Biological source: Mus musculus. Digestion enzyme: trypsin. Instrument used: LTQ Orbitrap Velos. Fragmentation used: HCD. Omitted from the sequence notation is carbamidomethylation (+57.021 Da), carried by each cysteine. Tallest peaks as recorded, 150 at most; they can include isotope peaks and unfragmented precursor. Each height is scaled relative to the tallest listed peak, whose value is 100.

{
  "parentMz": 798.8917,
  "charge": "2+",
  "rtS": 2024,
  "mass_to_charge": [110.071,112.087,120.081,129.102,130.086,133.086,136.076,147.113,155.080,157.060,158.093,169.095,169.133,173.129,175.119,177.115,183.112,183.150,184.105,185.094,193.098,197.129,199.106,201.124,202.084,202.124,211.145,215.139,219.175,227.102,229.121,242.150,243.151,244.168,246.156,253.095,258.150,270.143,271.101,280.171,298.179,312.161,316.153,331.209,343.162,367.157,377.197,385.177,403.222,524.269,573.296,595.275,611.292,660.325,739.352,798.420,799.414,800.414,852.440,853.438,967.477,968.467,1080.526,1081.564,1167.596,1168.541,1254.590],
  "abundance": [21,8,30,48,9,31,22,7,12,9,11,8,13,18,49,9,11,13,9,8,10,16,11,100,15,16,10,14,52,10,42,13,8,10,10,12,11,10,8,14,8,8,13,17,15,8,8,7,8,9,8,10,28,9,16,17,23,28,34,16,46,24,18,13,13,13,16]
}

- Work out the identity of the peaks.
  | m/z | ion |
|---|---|
| 175.119 | y1 |
| 246.156 | y2 |
| 377.197 | y3 |
| 524.269 | y4 |
| 611.292 | y5 |
| 739.352 | y6 |
| 852.440 | y7 |
| 967.477 | y8 |
| 1167.596 | y10 |
| 1254.590 | y11 |
| 229.121 | b2 |
| 343.162 | b3 |
| 158.093 | y1-NH3 |
| 968.467 | b9-H2O |
| 201.124 | a2 |
| 202.084 | internal NS |
| 242.150 | internal LQ |
| 316.153 | internal SID |
| 112.087 | imm(R-NH3) |
| 120.081 | imm(F) |
| 853.438 | y7 13C |

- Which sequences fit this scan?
  DLNSSIDLQSFMAR, high